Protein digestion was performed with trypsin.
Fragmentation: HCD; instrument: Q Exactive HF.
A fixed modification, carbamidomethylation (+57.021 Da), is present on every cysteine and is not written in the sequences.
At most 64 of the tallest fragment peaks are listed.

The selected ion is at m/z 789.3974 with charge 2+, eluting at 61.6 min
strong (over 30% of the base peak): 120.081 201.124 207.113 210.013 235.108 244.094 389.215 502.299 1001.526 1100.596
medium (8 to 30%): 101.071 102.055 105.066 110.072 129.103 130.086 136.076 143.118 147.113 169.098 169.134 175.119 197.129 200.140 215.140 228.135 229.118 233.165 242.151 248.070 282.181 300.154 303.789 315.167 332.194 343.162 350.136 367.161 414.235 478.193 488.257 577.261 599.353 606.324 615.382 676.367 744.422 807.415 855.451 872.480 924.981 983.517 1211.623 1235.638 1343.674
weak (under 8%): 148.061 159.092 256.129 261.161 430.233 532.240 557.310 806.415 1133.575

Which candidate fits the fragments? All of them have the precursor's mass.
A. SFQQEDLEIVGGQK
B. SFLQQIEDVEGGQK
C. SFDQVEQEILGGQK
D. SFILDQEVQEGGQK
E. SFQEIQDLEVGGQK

Answer: C (SFDQVEQEILGGQK).

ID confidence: 0.99
Assigned peaks:
1001.526  y9
207.113  a2
389.215  y4
502.299  y5
120.081  imm. F
1100.596  y10
235.108  b2
244.094  int(DQ)
201.124  int(VE-CO)
350.136  b3
229.118  int(VE)
615.382  y6
129.103  y1-H2O
872.480  y8
478.193  b4
744.422  y7
147.113  y1
1343.674  y12
315.167  y3-NH3
101.071  imm. Q
200.140  int(QV-CO)
606.324  y11-NH3++
332.194  y3
577.261  b5
855.451  y8-NH3
1211.623  y11-NH3
102.055  imm. E
130.086  y1-NH3
228.135  int(QV)
343.162  int(DQV)
983.517  y9-H2O